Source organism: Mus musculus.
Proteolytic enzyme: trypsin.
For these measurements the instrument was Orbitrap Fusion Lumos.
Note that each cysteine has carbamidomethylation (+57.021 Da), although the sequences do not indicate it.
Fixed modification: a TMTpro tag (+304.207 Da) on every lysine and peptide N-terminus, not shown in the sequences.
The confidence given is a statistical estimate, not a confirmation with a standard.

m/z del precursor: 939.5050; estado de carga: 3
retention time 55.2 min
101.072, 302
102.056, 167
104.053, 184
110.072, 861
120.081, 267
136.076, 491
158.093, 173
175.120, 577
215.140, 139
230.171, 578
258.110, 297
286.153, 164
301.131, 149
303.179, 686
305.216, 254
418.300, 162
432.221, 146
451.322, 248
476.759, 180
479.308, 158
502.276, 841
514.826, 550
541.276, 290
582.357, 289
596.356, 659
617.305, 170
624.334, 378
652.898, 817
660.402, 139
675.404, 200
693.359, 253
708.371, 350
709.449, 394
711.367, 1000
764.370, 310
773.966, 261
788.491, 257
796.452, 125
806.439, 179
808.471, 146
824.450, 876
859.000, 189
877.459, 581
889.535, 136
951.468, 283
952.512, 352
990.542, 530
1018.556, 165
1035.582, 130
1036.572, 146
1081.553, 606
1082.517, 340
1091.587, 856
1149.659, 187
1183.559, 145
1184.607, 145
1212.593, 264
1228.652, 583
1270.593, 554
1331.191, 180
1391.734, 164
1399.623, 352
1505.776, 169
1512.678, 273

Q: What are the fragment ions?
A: 652.90 = b6^2; 303.18 = y2; 596.36 = b5^2; 175.12 = y1; 1270.59 = y10; 514.83 = b4^2; 990.54 = b12^2; 136.08 = Y immonium; 709.45 = b7^2; 1399.62 = y11; 708.37 = y5; 1082.52 = y8; 101.07 = Q immonium; 951.47 = y7; 1512.68 = y12; 773.97 = b8^2; 305.22 = tag ion; 859.00 = b10-H2O^2; 104.05 = M immonium; 158.09 = y1-NH3; 102.06 = E immonium; 286.15 = y2-NH3; 479.31 = b3^2; 808.47 = b9-H2O^2; 432.22 = y3; 1183.56 = y9; 1184.61 = b15-NH3^2

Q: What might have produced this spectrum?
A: GKYAYLLESTMNEYIEQR
Estimated confidence: 0.99
Probable co-eluting peptide: FGDSLQEMVNYHTILFDQAQR (3+, m/z 939.47): 502.28 = y4; 617.31 = y5; 624.33 = b3; 711.37 = b4; 764.37 = y6; 824.45 = b5; 877.46 = y7; 952.51 = b6; 1081.55 = b7; 1091.59 = y9; 1212.59 = b8; 1228.65 = y10